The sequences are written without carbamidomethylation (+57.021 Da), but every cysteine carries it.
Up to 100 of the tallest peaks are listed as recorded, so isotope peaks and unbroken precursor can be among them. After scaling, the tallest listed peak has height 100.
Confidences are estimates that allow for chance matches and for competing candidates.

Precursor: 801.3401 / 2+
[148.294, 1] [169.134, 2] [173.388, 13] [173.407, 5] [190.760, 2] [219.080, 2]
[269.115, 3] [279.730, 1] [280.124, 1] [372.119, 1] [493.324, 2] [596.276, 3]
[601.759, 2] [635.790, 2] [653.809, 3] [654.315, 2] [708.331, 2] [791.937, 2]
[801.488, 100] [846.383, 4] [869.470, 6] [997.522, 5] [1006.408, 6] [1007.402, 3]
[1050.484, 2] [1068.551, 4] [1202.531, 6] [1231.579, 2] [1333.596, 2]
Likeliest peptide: SHSFTTGQCPVMSY
P(correct): 0.85
Modifications: only the fixed ones; Chemical formula: C68H100N18O23S2; Precursor error: +0.4 ppm; Matched intensity: 12%; Protein: Glutathione-independent formaldehyde dehydrogenase (fdhA, A0A0D8FW21); Order not fixed by the main ion series: S1-Q8, P10-V11, S13-Y14
Assignments:
* 1006.41 = b9+
* 1202.53 = b11+
* 846.38 = b8+
* 596.28 = y5+
* 269.12 = y2+
* 601.76 = b11++

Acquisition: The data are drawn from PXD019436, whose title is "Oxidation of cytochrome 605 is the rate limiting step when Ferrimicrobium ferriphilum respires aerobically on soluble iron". Source organism: Ferrimicrobium acidiphilum DSM 19497. The sample: run type: fraction series; strain: DSM 19497; material: cells; fraction: basic reverse phase fraction 08. Peptides were produced with trypsin as the protease. The instrument was Orbitrap Fusion, and the fragmentation method was HCD.